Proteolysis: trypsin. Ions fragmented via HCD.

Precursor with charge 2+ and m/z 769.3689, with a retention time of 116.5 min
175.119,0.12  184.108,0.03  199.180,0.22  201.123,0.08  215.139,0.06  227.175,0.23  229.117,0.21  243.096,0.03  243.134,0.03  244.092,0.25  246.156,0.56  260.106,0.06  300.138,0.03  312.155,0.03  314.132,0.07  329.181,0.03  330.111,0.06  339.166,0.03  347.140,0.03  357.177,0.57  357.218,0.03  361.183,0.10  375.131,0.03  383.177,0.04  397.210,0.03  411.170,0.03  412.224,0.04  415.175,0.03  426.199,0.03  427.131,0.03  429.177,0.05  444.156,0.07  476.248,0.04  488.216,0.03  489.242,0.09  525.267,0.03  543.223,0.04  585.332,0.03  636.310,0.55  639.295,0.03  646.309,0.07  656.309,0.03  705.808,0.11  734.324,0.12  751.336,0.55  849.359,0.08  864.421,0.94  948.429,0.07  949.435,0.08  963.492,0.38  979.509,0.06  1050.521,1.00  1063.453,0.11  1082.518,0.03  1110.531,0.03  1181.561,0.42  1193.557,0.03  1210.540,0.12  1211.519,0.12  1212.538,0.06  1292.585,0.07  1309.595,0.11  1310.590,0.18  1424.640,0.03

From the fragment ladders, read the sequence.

Precursor m/z = 769.3689, charge = 2+, neutral mass = 1536.723 Da.

y ions, from the C-terminus, starting at water plus a proton (19.018):
y1 175.119: +156.101 = R
y2 246.156: +71.037 = A
y3 361.183: +115.027 = D
y4 489.242: +128.059 = Q
y5 636.310: +147.068 = F
y6 751.336: +115.026 = D
y7 864.421: +113.085 = L/I
y8 963.492: +99.071 = V
y9 1050.521: +87.029 = S
y10 1181.561: +131.040 = M
y12 1424.640: +243.079 = a gap consistent with D + Q, or E + N
From the last y ion to the intact peptide (MH+): 113.09 = L/I

b-ion series, N-terminus onward, starting at 1.007 (a proton):
b2 229.117: +228.110 = a gap consistent with D + L/I, or E + V, or M + P
b3 357.177: +128.060 = Q
b4 488.216: +131.039 = M
b 1292.585: +804.369 = residues not identified by this step
From the last b ion to the whole peptide (MH+, less water): 227.13 = a gap consistent with A + R, or L/I + N, or Q + V

The complement of y 1424.640 lies 115.02 from b 229.117: D

The matched peptide reads LDQMSVIDFQDAR and has a calculated mass of 1536.724 Da. The mass differences alone cannot distinguish L from I.

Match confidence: very high, 99%
What each peak is: y9+ (1050.521) | y7+ (864.421) | b3+ (357.177) | y2+ (246.156) | y5+ (636.310) | y6+ (751.336) | y10+ (1181.561) | y8+ (963.492) | internal DQ (244.092) | b2+ (229.117) | y1+ (175.119) | y3+ (361.183) | y4+ (489.242) | a2+ (201.123) | y11-H2O++ (646.309) | b11+ (1292.585) | internal QM (260.106) | a3+ (329.181) | b3-H2O+ (339.166) | internal QMS (347.140) | b6-H2O+ (656.309) | y12+ (1424.640) | b4+ (488.216) | internal DQM (375.131)